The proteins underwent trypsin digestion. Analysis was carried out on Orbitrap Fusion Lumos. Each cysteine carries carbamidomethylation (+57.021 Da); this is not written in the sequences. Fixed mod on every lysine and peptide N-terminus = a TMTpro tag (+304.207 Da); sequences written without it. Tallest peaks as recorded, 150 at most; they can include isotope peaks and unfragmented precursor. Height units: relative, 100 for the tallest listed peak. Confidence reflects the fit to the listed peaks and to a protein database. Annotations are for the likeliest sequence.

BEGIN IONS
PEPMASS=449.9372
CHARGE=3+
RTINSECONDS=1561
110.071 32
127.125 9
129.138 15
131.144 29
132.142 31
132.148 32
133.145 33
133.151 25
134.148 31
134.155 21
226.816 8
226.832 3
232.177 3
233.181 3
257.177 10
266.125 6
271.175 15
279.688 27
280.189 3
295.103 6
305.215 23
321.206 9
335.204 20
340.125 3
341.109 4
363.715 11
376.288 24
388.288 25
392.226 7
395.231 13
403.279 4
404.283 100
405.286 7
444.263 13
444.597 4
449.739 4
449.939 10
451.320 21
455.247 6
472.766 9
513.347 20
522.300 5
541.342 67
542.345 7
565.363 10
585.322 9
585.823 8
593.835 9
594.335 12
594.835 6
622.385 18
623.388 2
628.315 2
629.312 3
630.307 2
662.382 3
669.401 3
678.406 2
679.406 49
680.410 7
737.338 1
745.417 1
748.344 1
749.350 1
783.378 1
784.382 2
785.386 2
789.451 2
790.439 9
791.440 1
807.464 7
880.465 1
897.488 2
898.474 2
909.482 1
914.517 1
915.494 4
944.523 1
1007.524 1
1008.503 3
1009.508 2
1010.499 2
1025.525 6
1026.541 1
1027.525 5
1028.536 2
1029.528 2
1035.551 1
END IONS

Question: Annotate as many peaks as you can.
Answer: 565.363 (y2+ +NK) | 622.385 (y3+ +G) | 679.406 (y4+ +G) | 807.464 (y5+ +Q) | 944.523 (y6+ +H) | 472.766 (y6++) | 404.283 (b1+ +V) | 541.342 (b2+ +H) | 271.175 (b2++) | 669.401 (b3+ +Q) | 335.204 (b3++) | 363.715 (b4++ +G) | 392.226 (b5++ +G) | 897.488 (b6+ +N) | 662.382 (y4-NH3+) | 790.439 (y5-NH3+) | 880.465 (b6-NH3+) | 376.288 (a1+) | 513.347 (a2+) | 444.263 (precursor-NH3+++) | 449.939 (precursor+++) | 266.125 (internal HQ) | 110.071 (immonium H) | 305.215 (intact tag) | 127.125 (tag reporter) | 129.138 (tag reporter) | 131.144 (tag reporter) | 132.142 (tag reporter) | 132.148 (tag reporter) | 133.145 (tag reporter) | 133.151 (tag reporter) | 134.148 (tag reporter) | 134.155 (tag reporter) | 405.286 (b1+ 13C) | 444.597 (precursor-NH3+++ 13C) | 542.345 (b2+ 13C) | 623.388 (y3+ 13C) | 680.410 (y4+ 13C) | 791.440 (y5-NH3+ 13C)

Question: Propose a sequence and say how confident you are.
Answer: VHQGGNK, probability 99%